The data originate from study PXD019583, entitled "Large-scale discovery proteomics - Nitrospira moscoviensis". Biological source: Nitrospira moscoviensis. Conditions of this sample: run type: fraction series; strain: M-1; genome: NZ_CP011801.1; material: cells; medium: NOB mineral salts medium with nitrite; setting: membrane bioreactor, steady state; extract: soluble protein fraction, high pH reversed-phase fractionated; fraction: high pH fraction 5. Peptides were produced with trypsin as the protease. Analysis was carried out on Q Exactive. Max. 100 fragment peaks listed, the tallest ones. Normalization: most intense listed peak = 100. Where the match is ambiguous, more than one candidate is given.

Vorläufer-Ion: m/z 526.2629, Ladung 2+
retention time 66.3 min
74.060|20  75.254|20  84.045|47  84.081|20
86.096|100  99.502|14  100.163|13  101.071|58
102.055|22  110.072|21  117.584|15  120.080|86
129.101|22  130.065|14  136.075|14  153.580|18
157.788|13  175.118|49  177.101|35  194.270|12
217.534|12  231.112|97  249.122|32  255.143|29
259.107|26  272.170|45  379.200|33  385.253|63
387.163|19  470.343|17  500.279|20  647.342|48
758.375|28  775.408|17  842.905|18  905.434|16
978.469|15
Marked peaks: 175.118 y1+ | 272.170 y2+ | 385.253 y3+ | 500.279 y4+ | 647.342 y5+ | 775.408 y6+ | 255.143 y2-NH3+ | 758.375 y6-NH3+ | 379.200 y6-H2O++ | 905.434 y7-NH3+ | 259.107 b2-H2O+ | 387.163 b3-H2O+ | 102.055 a1+ | 249.122 a2+ | 84.045 Imm-E-H2O | 86.096 Imm-L/I | 101.071 Imm-Q | 120.080 Imm-F
Ranking:
#1 EFQFDLPR (0.99)
Elemental formula: C49H70N12O14
Calculated mass: 1050.5134 Da
Share of listed intensity explained: 64%
Cleavages seen: 6 of 7
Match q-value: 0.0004
Species: Nitrospira moscoviensis